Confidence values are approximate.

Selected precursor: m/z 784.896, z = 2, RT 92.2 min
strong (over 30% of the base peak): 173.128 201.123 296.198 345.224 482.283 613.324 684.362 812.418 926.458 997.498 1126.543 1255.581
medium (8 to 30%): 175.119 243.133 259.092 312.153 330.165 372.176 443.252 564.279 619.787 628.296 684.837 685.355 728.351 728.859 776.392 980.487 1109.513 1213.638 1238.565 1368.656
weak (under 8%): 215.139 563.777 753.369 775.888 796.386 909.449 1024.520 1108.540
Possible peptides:
  LSLEEANQAMHGLR [0.99]
Chemical formula: C65H109N21O22S; Cleavages seen: 12 of 13; Protein: Pyruvate dehydrogenase E1 component (B9G79_16325, A0A1Z3NC53); Precursor neutral mass: 1567.777 Da; Order taken from the database: G12-L13
Ions assigned:
a2	173.128
y1	175.119
b2	201.123
int LE-CO	215.139
int LE	243.133
int EE	259.092
b3-H2O	296.198
int SLE-H2O	312.153
int SLE	330.165
y3	345.224
int LEE	372.176
b4	443.252
y4	482.283
y10++	563.777
y5	613.324
y11-NH3++	619.787
y11++	628.296
y6	684.362
y12++	684.837
y13++	728.351
y13++ 13C	728.859
parent-H2O++	775.888
y7	812.418
y8	926.458
y9	997.498
y10-H2O	1108.540
y10-NH3	1109.513
y10	1126.543
y11-NH3	1238.565
y11	1255.581
y12	1368.656

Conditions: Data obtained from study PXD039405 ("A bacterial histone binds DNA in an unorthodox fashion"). The sample: organism: Bdellovibrio bacteriovorus; material: cells; extract: whole cell extract; method: Q Exactive, HCD, 120 min gradient. Digest: trypsin. MS2 fragmentation method: HCD.